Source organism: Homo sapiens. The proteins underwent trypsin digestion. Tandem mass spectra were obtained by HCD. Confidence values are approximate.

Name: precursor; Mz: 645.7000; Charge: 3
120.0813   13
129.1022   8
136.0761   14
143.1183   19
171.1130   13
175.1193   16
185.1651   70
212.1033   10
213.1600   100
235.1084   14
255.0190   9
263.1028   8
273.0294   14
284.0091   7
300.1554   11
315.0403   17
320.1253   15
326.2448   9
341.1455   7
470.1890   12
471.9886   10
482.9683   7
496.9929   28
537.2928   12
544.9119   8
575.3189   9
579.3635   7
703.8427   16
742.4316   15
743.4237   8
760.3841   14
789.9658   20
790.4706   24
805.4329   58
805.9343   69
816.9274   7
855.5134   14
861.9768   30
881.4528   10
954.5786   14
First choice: IVIPNEESVVIYYKIR (0.90)
Mods: none
Elemental formula: C91H147N21O25
Calculated monoisotopic mass: 1934.0877 Da
Matched intensity: 60%
Backbone bonds with an ion: 7 of 15
Taxon: Homo sapiens
Precursor neutral mass: 1934.078 Da
Residues the ladder does not order: I1-V2, P4-V9, Y13-I15
Assigned peaks:
- y1, 175.1193
- y4, 579.3635
- y5, 742.4316
- y6, 855.5134
- y7, 954.5786
- y13++, 805.4329
- y13+++, 537.2928
- y14++, 861.9768
- b2, 213.1600
- b3, 326.2448
- a2, 185.1651
- internal PN, 212.1033
- internal PNE, 341.1455
- internal PNEE, 470.1890
- imm. Y, 136.0761
- y13++ 13C, 805.9343